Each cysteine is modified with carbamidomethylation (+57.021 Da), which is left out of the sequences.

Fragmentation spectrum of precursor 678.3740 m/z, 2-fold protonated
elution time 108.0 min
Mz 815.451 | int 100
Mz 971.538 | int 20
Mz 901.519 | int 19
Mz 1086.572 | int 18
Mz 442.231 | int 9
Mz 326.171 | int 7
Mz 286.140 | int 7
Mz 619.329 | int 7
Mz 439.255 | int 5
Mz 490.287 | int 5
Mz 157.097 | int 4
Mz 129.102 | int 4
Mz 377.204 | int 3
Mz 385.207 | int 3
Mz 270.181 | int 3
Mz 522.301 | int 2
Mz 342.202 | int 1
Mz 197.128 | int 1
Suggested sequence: [Carbamyl]-IIDGVPVEITEK, 0.90
Modified residues: carbamylation on the N-terminus
Error: -0.7 ppm
Explained intensity: 90%
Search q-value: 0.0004
Source protein: Periostin (POSTN, Q15063)
Position in protein: 736-747
Neutral mass: 1354.733 Da
Residues the ladder does not order: P6-V7, T10-K12
Fragment matches: y7 815.451; y9 971.538; y10 1086.572; b4 442.231; PVE internal 326.171; IDG internal 286.140; y5 619.329; PVEI internal 439.255; y4 490.287; b1 157.097; a1 129.102; y3 377.204; b3 385.207; b2 270.181; VEI internal 342.202; VP internal 197.128

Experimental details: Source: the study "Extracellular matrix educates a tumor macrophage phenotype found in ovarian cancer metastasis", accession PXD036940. This one is from Homo sapiens. The sample: clinical group: ovarian cancer metastasis; extract: ECM enrichment, urea solubilization, trypsin digest. Digested with trypsin. The mass spectrometer used for acquisition was Q Exactive.